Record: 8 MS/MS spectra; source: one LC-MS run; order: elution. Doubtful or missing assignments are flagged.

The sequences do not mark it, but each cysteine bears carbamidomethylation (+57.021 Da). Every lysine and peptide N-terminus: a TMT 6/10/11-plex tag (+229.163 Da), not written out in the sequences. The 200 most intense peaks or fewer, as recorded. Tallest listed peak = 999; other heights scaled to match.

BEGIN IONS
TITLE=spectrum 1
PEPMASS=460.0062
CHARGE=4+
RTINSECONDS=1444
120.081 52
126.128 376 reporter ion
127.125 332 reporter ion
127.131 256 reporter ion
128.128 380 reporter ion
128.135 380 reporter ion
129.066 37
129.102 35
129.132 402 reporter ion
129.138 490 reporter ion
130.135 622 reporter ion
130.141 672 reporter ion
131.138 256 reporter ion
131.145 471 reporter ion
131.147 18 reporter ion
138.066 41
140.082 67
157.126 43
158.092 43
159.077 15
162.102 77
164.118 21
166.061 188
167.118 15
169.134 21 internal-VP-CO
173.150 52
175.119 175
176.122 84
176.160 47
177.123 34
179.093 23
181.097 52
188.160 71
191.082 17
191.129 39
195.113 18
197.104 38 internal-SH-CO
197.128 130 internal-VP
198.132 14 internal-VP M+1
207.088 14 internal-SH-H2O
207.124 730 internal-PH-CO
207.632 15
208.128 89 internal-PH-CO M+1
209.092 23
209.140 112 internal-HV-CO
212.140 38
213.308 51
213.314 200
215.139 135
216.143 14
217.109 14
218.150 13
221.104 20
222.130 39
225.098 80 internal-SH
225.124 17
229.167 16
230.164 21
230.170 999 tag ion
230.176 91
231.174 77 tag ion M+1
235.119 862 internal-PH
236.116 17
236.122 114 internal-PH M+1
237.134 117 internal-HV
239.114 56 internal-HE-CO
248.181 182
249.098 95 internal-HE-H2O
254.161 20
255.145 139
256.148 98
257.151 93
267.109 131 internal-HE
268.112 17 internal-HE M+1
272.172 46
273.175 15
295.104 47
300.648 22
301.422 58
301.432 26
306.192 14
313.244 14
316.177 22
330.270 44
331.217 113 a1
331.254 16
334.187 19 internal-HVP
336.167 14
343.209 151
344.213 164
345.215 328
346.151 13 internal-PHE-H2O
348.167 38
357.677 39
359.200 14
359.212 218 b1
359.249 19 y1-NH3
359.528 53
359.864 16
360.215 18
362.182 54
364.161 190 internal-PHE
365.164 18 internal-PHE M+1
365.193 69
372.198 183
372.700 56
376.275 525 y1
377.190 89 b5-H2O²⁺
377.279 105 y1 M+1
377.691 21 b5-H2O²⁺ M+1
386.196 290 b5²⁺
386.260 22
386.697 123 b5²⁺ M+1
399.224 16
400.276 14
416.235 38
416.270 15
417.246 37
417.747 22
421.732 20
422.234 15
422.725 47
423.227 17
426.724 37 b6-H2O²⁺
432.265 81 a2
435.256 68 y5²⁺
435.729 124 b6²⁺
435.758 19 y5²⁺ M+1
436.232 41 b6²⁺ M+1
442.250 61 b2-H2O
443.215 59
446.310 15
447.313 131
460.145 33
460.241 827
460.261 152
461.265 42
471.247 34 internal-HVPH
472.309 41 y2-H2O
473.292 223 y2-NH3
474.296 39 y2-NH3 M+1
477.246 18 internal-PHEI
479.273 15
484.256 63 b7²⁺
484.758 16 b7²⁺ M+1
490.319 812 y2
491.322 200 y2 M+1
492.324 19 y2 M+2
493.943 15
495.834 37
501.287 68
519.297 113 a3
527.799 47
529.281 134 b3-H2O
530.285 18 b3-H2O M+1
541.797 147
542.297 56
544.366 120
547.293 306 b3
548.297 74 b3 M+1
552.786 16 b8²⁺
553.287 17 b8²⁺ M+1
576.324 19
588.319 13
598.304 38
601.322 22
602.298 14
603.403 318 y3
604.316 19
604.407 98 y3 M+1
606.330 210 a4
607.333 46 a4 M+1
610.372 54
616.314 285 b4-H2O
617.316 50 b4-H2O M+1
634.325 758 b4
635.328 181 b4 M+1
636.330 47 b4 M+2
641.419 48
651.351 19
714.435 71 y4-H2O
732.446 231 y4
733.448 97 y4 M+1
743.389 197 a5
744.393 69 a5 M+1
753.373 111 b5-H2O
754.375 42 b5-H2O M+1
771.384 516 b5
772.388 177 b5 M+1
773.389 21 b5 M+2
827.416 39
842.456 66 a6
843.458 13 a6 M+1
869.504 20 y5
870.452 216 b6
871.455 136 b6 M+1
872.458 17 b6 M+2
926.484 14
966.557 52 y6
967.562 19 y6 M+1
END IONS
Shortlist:
1. ETSSHVPHEINK selected as M+1 [near certain]
Explained intensity: 73%
Precursor neutral mass: 1835.996 Da (M+1 peak)

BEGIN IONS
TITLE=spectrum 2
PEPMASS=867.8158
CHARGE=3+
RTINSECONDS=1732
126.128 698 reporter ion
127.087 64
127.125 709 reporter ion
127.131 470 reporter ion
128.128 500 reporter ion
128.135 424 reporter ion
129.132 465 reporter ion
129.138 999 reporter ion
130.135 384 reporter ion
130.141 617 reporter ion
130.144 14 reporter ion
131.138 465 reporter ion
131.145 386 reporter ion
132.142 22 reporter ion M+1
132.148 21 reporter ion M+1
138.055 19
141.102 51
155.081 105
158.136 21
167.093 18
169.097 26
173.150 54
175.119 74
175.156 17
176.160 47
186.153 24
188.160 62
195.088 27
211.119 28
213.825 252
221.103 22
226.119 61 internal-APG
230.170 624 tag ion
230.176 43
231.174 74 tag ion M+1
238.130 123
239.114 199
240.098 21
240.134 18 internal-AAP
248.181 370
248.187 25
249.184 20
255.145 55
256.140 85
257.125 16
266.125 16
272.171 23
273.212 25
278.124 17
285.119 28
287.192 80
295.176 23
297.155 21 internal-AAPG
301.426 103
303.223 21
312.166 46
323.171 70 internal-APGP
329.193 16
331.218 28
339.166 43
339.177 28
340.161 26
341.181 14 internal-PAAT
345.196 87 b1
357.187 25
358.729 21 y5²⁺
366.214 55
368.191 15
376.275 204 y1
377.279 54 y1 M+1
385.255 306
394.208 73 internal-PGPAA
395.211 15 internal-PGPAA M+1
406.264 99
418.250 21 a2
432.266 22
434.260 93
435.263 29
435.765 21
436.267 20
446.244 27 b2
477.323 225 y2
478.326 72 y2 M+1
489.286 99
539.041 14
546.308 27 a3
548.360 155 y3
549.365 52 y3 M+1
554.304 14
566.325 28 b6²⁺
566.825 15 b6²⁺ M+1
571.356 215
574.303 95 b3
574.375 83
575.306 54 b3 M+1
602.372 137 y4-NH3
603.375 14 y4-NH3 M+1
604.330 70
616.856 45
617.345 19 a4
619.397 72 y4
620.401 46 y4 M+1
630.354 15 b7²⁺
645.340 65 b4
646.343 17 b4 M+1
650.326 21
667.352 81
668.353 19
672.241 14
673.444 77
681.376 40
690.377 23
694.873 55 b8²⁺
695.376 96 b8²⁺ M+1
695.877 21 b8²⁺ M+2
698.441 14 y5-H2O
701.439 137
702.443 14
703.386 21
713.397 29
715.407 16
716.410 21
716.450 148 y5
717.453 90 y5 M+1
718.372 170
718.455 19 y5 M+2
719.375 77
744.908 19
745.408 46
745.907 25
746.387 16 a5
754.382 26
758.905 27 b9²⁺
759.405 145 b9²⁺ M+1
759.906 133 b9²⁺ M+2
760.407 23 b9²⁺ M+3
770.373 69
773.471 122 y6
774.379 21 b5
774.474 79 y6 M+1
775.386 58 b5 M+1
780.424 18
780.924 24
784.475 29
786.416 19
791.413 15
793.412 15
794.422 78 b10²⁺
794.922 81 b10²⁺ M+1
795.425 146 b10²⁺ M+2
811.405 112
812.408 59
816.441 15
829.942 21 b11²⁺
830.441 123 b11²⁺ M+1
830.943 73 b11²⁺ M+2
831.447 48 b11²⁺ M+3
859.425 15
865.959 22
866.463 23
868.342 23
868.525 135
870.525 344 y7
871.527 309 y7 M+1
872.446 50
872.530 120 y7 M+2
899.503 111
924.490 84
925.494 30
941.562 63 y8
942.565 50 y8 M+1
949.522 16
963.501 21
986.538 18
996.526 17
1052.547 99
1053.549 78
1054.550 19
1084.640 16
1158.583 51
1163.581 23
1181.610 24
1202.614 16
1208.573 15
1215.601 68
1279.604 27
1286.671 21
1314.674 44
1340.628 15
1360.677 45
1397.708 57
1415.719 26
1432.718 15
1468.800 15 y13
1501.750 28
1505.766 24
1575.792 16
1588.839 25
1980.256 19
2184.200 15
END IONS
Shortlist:
1. DTQAEKQEQAAAPGPAATK selected as M+2 [near certain]
Explained intensity: 64%
Precursor neutral mass: 2600.426 Da (M+2 peak)

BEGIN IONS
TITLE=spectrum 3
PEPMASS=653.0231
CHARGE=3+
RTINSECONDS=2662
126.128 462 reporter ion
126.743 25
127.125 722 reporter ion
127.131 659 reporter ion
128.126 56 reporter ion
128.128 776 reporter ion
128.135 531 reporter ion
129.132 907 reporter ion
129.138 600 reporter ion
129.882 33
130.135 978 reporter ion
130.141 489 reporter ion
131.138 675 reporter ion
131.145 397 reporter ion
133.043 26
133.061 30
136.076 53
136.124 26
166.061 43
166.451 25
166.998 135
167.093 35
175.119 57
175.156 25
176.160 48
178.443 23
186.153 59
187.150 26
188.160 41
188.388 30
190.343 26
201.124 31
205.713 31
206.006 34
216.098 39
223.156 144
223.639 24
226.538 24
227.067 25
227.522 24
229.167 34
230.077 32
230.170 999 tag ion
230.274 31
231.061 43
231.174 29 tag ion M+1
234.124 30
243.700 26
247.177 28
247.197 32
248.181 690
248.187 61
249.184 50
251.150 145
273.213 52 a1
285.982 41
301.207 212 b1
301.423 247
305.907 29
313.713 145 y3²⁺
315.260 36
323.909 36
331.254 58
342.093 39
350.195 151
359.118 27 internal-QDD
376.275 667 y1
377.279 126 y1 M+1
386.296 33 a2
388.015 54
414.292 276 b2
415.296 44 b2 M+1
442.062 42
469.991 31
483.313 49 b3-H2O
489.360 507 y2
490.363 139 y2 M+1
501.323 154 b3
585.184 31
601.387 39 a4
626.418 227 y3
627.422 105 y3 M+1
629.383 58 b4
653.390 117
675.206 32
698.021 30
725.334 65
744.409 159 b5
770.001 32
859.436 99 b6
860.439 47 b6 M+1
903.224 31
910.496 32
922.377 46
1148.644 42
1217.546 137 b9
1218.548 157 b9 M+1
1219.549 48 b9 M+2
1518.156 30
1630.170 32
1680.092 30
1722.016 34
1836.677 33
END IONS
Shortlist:
1. ALSQDDQDDIHLK selected as M+1 [near certain]
Explained intensity: 76%
Precursor neutral mass: 1956.047 Da (M+1 peak)

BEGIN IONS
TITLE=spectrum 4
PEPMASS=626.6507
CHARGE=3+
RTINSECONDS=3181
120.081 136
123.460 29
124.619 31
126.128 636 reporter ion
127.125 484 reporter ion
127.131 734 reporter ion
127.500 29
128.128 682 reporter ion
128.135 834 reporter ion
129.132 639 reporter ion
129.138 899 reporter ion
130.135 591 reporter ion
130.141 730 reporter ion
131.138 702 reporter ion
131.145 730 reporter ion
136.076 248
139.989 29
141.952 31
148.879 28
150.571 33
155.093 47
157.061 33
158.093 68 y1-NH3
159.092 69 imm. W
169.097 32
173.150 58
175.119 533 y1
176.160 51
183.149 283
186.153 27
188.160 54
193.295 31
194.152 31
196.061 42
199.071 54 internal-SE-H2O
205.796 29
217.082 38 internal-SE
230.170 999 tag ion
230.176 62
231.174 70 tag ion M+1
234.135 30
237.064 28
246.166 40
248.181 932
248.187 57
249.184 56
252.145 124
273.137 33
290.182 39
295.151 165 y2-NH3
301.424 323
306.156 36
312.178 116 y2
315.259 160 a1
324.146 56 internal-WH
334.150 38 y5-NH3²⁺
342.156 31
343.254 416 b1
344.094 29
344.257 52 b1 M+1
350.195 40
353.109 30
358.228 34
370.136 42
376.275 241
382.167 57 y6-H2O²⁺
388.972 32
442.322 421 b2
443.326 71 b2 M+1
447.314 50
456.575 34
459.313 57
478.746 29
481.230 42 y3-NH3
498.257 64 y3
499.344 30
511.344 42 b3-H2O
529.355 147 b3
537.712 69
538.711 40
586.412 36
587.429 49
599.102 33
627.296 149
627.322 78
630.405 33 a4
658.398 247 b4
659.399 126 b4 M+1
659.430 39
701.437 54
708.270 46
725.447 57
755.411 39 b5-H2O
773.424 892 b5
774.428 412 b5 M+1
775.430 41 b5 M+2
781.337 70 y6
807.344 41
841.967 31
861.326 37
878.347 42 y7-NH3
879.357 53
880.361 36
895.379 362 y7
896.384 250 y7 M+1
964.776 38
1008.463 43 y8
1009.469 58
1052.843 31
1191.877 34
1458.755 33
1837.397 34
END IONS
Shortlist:
1. LVSEDPIND[Dehydrated]GEWHR [likely]
2. LVSEDPINDGE[Dehydrated]WHR [long shot]
The site of the modification is ambiguous.
Precursor neutral mass: 1876.930 Da

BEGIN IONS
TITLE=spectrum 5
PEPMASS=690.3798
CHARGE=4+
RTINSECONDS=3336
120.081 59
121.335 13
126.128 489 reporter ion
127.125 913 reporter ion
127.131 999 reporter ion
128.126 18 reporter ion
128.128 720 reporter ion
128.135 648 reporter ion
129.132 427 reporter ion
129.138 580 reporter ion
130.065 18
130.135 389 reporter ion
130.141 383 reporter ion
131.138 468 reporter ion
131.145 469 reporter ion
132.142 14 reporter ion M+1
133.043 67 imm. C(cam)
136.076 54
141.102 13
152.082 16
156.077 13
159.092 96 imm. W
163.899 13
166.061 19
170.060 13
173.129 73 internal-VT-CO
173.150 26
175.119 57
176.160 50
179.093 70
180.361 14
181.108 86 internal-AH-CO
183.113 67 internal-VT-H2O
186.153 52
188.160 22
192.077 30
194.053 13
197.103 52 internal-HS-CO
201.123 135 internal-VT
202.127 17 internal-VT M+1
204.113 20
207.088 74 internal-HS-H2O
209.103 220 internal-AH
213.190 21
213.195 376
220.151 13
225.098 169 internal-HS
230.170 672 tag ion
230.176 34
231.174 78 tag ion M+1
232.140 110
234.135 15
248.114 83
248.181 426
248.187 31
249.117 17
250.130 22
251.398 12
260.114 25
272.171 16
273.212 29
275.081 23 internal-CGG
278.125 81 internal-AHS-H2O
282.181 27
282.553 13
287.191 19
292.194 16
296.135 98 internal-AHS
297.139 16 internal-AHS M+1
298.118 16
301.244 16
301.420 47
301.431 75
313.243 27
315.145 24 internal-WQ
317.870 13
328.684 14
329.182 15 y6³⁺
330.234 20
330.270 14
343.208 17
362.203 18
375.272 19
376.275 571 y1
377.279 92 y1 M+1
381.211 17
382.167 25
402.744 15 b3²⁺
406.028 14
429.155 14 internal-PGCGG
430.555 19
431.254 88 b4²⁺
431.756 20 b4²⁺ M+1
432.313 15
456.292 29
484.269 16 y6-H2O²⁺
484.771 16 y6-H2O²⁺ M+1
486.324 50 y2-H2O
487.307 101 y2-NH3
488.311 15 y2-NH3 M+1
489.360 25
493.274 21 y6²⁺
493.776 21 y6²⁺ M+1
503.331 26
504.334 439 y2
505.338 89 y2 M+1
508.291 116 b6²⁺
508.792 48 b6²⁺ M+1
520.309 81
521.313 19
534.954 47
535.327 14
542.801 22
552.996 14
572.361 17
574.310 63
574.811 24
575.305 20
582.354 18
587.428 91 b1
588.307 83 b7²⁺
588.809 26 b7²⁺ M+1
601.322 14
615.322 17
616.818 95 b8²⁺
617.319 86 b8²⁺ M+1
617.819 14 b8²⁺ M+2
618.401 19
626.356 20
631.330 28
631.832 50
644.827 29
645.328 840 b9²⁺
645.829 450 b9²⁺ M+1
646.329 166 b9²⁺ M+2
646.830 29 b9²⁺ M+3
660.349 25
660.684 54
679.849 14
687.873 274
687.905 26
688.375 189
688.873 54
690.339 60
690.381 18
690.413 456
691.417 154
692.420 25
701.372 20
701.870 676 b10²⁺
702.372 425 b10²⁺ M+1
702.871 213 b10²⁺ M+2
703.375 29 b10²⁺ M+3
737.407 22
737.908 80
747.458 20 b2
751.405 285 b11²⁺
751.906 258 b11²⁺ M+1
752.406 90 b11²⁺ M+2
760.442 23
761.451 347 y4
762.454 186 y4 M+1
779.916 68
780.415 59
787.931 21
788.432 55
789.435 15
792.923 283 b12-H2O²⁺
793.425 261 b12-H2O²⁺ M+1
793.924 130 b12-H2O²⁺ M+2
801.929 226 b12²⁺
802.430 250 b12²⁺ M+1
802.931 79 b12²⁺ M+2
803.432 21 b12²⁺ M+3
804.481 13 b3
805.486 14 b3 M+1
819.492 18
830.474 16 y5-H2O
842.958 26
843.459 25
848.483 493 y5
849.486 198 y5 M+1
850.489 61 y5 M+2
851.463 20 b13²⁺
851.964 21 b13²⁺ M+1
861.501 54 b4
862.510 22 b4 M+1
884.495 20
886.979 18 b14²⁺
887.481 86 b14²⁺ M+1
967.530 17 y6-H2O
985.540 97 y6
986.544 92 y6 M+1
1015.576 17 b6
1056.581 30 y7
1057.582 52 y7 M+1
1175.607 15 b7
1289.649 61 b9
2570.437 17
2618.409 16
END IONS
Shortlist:
1. KCGGPGCGGLVTVAHSAWQK selected as M+1 [near certain]
Explained intensity: 79%
Precursor neutral mass: 2757.490 Da (M+1 peak)

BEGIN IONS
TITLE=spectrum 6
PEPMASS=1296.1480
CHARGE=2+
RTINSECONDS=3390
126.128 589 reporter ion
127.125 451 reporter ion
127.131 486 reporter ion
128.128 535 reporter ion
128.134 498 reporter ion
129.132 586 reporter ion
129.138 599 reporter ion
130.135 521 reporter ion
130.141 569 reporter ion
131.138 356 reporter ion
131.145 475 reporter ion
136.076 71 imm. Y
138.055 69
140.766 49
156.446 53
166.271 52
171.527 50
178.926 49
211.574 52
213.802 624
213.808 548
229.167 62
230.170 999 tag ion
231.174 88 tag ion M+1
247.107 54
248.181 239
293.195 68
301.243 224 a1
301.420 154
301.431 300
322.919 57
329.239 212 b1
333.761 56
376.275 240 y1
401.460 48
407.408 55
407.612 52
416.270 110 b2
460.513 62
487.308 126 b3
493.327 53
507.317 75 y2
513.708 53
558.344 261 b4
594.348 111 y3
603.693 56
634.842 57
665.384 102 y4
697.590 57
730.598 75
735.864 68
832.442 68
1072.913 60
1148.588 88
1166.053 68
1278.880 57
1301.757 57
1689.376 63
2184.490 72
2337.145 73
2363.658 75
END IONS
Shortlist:
1. VSAAASDESVAGDSGVYEASMK selected as M+2 [very likely]
Explained intensity: 68%
Precursor neutral mass: 2590.281 Da (M+2 peak)

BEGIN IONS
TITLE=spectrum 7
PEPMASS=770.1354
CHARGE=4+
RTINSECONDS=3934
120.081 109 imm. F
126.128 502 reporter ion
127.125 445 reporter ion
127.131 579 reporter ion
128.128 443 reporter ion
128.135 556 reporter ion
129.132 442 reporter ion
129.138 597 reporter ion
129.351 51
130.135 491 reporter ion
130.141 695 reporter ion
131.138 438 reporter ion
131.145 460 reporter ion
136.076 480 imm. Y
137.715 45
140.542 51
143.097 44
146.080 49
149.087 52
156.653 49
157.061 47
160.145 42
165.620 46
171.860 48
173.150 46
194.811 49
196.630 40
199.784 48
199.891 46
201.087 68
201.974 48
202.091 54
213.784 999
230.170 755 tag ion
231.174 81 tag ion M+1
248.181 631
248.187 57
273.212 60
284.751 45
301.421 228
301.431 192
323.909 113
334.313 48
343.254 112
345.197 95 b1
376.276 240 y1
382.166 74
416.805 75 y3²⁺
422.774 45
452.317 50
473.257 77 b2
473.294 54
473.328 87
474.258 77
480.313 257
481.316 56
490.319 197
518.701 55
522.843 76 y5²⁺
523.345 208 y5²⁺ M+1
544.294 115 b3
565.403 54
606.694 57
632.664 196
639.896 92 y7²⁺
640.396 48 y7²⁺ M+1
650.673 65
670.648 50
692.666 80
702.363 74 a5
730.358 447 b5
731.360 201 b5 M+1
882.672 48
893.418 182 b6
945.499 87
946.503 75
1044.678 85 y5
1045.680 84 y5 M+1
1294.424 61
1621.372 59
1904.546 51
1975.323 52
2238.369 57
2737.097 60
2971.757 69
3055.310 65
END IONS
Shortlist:
1. DQAGEYECSAENDVSFPDVKK selected as M+2 [likely]
2. DQAGEYECSAEN[Deamidated]DVSFPDVKK selected as M+1 [long shot]
Deamidation and a 13C precursor both add about 1 Da.
Precursor neutral mass: 3076.512 Da (M+2 peak)

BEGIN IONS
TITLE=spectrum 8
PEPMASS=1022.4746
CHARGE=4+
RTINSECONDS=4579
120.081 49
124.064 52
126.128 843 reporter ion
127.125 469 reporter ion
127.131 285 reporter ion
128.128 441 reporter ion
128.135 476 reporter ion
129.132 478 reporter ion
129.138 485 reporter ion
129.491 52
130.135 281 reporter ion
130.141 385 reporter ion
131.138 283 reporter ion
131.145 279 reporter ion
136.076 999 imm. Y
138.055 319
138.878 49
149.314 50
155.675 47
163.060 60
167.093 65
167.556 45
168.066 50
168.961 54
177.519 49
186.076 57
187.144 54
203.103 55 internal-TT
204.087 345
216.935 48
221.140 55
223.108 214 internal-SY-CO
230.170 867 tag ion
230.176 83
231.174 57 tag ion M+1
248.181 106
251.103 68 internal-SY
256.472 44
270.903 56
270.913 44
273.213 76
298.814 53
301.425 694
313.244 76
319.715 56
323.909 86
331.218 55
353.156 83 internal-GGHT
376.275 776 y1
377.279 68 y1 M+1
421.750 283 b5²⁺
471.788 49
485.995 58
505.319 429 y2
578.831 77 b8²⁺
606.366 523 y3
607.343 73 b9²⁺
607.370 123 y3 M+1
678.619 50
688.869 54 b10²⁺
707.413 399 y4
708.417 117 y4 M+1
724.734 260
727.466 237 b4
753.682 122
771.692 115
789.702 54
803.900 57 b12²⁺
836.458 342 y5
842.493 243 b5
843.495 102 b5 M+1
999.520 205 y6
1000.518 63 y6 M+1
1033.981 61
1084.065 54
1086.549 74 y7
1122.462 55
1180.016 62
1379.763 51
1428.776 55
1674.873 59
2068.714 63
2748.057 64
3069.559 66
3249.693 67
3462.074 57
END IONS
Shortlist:
1. RLLDDISNGYDDTEDGGHTLGDCSYSYETTEK selected as M+2 [very likely]
Explained intensity: 72%
Precursor neutral mass: 4085.869 Da (M+2 peak)

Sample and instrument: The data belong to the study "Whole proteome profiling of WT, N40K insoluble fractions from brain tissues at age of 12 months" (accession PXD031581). Taxonomy: Mus musculus. Hippocampus extracted with RIPA; insoluble pellet in 8 M urea/2% SDS, in-gel digestion, TMT labeling, basic pH RP-HPLC into 80 fractions, 2.5 h C18 nanoLC gradient, Q Exactive HF data-dependent MS/MS. Sample conditions: run type: fraction series; material: hippocampus; time: 12 months of age; extract: RIPA-insoluble fraction (8 M urea, 2% SDS); tmt mix: wild type and N40K transgenic; fraction: 30. Proteins were subjected to digestion with trypsin. The instrument in this experiment was Q Exactive HF; ions were fragmented by HCD.